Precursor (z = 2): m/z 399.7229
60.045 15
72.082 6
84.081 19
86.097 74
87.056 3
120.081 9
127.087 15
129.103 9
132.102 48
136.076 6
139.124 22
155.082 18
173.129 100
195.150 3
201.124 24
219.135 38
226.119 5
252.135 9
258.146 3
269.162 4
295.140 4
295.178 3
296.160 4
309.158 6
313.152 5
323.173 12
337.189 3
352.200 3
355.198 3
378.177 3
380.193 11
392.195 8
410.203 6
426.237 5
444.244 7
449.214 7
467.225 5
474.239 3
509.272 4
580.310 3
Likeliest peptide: SLGPPGASL
Est. probability: 65%
Other contenders: GPPGTGLTV (confidence 35%)
The fragments do not clearly separate these candidates.
Measured neutral mass: 797.431 Da
Matched peaks under the best match: 60.05 -> a1; 86.10 -> imm L/I; 127.09 -> internal-GP-28; 132.10 -> y1; 155.08 -> internal-GP; 173.13 -> a2; 201.12 -> b2; 219.14 -> y2; 226.12 -> internal-PGA; 252.14 -> internal-GPP; 258.15 -> b3; 309.16 -> internal-GPPG; 313.15 -> internal-PGAS; 323.17 -> internal-PPGA; 337.19 -> b4-18; 355.20 -> b4; 410.20 -> internal-PPGAS; 426.24 -> y5-18; 444.24 -> y5; 509.27 -> b6; 580.31 -> b7

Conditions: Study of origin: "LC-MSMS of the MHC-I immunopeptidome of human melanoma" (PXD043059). The sample was taken from Homo sapiens. Experimental condition: extract: MHC class I immunoprecipitated peptides. There was no protease digestion in this experiment. The mass spectrometer was orbitrap.